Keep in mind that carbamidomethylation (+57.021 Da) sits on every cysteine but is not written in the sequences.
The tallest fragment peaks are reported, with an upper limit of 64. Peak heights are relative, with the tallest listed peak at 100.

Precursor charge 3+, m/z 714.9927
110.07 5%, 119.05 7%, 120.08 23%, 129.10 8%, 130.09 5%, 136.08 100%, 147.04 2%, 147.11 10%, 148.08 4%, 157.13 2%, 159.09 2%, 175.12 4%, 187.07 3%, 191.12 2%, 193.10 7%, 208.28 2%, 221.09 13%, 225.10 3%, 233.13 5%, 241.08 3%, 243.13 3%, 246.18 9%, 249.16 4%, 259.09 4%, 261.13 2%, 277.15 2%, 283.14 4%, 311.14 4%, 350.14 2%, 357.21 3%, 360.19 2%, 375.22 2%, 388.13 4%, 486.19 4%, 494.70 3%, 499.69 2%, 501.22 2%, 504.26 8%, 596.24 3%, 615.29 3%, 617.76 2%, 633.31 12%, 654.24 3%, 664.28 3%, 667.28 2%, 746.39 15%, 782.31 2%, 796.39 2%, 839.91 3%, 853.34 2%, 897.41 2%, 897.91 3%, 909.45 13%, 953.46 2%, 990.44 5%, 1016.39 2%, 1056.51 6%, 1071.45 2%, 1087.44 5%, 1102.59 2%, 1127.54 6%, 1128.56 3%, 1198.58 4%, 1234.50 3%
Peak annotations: 136.08 is imm Y | 120.08 is imm F | 746.39 is y6 | 221.09 is b2 | 909.45 is y7 | 633.31 is y5 | 147.11 is y1 | 246.18 is y2 | 129.10 is y1-H2O | 504.26 is y4 | 193.10 is a2 | 1056.51 is y8 | 1127.54 is y9 | 110.07 is imm H | 1087.44 is b10 | 990.44 is y17²⁺ | 130.09 is y1-NH3 | 1198.58 is y10 | 283.14 is int FY-CO | 259.09 is int EE | 249.16 is int YI-CO | 388.13 is int EEE | 311.14 is int FY | 187.07 is int GE | 1234.50 is b11 | 357.21 is y3-H2O | 243.13 is int IE | 615.29 is y5-H2O | 225.10 is int SH | 241.08 is int EE-H2O | 897.91 is y15²⁺ isotope | 839.91 is y14²⁺ | 1016.39 is b9 | 375.22 is y3 | 501.22 is int IEEE | 350.14 is b3 | 796.39 is y13²⁺ | 277.15 is int YI | 617.76 is b11²⁺ | 897.41 is y15²⁺ | 499.69 is b9-H2O²⁺
Candidate sequences:
- YGEN[+0.9840]SHQQAAFYIEEEVK	confident
Mods: deamidation on N4
Precursor mass error: +1.0 ppm
Backbone bonds with an ion: 15 of 17
Measured neutral mass: 2141.956 Da

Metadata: Protease: trypsin. For these measurements the instrument was Q Exactive and fragmentation was done by HCD.